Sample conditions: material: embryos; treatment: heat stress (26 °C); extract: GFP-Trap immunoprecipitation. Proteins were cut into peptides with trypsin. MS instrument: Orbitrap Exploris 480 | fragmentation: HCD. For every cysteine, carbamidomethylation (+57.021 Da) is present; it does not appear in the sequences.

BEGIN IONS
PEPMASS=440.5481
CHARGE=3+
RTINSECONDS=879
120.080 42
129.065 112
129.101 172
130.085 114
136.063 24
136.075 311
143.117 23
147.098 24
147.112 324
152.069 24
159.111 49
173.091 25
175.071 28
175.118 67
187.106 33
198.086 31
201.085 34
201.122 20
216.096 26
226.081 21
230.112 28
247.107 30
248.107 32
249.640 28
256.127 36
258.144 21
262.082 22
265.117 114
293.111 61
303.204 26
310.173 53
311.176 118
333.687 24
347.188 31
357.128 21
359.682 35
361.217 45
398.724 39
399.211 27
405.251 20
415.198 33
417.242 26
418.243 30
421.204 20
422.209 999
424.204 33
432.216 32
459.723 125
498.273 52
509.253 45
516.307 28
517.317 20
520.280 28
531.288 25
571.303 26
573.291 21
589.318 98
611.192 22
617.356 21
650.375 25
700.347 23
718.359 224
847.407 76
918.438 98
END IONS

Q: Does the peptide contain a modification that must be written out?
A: No, there is none to report.

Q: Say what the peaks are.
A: y1 175.12; y3 361.22; y4 498.27; y4++ 249.64; y6 718.36; y6++ 359.68; y7 847.41; y7++ 424.20; y8 918.44; y8++ 459.72; y9++ 509.25; b2 129.07; b3 216.10; y6-H2O 700.35; y7-H2O++ 415.20; b3-H2O 198.09; internal-SVA 258.14; imm(Y) 136.08

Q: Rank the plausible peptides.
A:
#1 GASSVAEGYHSVR [99%]

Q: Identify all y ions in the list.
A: y1, y3, y4, y6, y7, y8 and y9.

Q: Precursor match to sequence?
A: The theoretical m/z is 440.5495, which gives an error of -3.1 ppm.

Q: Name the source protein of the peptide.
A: Uncharacterized peptidase C1-like protein F26E4.3 (F26E4.3, P90850), residues 365 to 377.